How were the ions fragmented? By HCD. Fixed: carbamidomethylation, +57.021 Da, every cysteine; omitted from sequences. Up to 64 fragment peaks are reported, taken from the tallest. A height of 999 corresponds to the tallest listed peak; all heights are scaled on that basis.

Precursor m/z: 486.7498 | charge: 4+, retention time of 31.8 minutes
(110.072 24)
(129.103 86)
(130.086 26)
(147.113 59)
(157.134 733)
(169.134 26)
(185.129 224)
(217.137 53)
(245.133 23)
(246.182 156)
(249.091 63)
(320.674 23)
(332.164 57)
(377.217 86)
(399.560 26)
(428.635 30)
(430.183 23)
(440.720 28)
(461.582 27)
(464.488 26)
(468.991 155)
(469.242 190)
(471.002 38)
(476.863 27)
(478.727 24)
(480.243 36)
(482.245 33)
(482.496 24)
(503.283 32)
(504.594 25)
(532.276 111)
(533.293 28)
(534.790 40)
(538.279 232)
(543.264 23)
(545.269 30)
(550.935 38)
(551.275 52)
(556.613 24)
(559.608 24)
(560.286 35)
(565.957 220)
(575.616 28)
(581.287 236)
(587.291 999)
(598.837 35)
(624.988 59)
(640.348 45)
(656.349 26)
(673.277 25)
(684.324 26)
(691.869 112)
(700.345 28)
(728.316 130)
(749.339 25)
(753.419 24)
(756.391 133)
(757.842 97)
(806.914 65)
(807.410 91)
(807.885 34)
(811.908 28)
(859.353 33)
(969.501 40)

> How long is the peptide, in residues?
It contains 17 residues.

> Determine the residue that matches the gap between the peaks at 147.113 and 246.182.
The spacing comes out at 99.069. That corresponds to valine (V), residue mass 99.068.

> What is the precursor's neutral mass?
1942.970 Da, where the mass equals 4 times (m/z − 1.00728).

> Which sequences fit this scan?
AIM[+15.9949]TEADKVSELHQEVK (99%)

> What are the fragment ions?
110.07 [immonium H], 129.10 [y1-18], 130.09 [y1-17], 147.11 [y1], 157.13 [a2], 185.13 [b2], 246.18 [y2], 249.09 [internal M[+15.9949]T], 320.67 [y5^2], 332.16 [b3], 377.22 [y6^2], 399.56 [y10^3], 440.72 [y15^4], 461.58 [y12^3], 468.99 [y16^4], 469.24 [y16^4 iso1], 482.25 [parent-18^4], 482.50 [parent-17^4], 503.28 [y4], 504.59 [y13^3], 534.79 [y9^2], 538.28 [y14^3], 587.29 [y15^3], 598.84 [y10^2], 624.99 [y16^3], 640.35 [y5], 656.35 [y11^2], 684.32 [b7-64], 691.87 [y12^2], 756.39 [y13^2], 806.91 [y14^2], 807.41 [y14^2 iso1], 969.50 [y8]